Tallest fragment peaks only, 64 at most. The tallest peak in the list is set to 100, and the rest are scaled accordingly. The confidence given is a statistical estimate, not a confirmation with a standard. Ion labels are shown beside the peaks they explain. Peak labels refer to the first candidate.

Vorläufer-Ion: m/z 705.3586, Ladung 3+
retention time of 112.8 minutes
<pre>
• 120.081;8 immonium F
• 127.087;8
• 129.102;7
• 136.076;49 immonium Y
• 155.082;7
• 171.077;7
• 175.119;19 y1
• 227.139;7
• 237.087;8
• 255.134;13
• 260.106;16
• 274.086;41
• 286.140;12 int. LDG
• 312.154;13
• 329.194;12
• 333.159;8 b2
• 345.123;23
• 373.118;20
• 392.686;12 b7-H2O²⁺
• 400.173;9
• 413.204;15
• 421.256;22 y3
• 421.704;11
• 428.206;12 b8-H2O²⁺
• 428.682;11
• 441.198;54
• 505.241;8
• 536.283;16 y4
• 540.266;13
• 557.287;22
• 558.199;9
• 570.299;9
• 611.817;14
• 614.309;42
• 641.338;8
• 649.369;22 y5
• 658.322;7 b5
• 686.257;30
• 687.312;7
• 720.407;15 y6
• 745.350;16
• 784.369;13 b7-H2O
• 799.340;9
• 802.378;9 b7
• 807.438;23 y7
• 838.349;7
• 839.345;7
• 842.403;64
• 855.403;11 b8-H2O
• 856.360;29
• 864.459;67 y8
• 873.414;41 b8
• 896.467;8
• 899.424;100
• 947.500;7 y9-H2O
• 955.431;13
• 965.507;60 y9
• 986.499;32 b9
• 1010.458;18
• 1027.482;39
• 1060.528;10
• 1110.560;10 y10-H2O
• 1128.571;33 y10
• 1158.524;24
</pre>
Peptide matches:
  [Carbamidomethyl]-M[Oxidation]KPLDGSALYTGSALDFVR: 0.45
  M[Oxidation]K[Carbamidomethyl]PLDGSALYTGSALDFVR: 0.20
  something else: 0.35
Localization is not certain.
Precursor neutral mass: 2113.054 Da

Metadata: The sample was obtained from Homo sapiens. Sample details: material: intervertebral disc; extract: 4M guanidine hydrochloride extract, tryptic peptides; fraction: high pH reversed-phase fraction 2. Protein digestion was performed with trypsin. Fragmentation: HCD; instrument: Orbitrap Fusion Lumos.